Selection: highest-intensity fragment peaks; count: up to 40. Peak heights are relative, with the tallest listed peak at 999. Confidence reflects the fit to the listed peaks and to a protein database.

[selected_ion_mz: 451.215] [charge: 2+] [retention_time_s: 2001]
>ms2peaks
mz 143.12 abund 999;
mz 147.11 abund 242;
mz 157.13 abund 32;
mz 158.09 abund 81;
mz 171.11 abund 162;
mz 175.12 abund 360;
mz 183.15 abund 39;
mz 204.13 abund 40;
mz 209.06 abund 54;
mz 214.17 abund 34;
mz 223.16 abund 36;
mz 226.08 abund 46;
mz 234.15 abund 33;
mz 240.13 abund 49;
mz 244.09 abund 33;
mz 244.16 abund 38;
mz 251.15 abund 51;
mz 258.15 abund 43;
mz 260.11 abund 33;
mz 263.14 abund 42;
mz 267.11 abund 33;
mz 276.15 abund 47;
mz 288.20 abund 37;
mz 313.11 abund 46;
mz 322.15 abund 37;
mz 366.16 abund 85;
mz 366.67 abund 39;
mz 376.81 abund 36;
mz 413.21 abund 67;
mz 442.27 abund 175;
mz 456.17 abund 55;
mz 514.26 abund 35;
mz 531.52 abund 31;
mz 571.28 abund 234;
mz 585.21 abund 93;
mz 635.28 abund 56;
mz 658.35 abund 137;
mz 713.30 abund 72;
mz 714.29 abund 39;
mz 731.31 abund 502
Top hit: GIC[Carbamidomethyl]GTHEK (almost certain)
Backbone bonds with an ion: 6 of 7 | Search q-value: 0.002 | Observed mass: 900.415 Da | Specificity: one end was not made by the enzyme | Order not shown by the fragments: G1-I2
Fragment annotation: 143.12 a2 | 147.11 y1 | 171.11 b2 | 258.15 y2-H2O | 267.11 internal-HE | 276.15 y2 | 366.16 y6²⁺ | 413.21 y3 | 456.17 internal-C[Carbamidomethyl]GTH | 514.26 y4 | 571.28 y5 | 713.30 y6-H2O | 714.29 y6-NH3 | 731.31 y6

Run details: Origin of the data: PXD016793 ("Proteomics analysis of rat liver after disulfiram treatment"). The sample derives from Rattus norvegicus. Recorded for this sample: strain: Sprague-Dawley; material: liver; treatment: none (standard diet alone); dose: 0 mg/kg body weight; medium: standard diet; time: 12 weeks. Proteins were digested with trypsin. Setup: Q Exactive, HCD.